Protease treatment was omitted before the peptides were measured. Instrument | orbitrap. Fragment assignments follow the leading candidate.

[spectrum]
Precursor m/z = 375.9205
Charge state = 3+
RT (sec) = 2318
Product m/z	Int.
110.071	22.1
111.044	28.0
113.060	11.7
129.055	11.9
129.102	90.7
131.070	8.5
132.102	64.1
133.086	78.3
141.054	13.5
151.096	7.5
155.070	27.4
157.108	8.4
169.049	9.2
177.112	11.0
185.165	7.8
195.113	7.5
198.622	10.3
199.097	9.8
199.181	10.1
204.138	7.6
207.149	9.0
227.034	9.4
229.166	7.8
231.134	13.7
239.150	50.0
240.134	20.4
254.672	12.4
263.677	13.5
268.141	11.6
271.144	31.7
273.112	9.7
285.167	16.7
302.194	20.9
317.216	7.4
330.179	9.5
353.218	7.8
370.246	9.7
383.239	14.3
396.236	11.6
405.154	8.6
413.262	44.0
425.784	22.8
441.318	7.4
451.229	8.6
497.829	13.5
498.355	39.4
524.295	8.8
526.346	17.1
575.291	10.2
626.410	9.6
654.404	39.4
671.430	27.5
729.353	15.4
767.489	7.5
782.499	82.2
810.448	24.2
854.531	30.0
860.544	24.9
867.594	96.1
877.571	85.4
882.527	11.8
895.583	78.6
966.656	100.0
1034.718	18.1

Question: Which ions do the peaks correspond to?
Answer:
* 132.102 = y_1+
* 285.167 = b_2+
* 413.262 = b_3+
* 526.346 = b_4+
* 263.677 = b_4++
* 654.404 = b_5+
* 782.499 = b_6+
* 895.583 = b_7+
* 497.829 = b_8++
* 268.141 = b_2-NH3+
* 396.236 = b_3-NH3+
* 198.622 = b_3-NH3++
* 254.672 = b_4-H2O++
* 383.239 = b_6-NH3++
* 877.571 = b_7-H2O+
* 498.355 = a_4+
* 626.410 = a_5+
* 867.594 = a_7+
* 370.246 = p-NH3+++

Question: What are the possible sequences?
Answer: RQKIQKLVL, 99%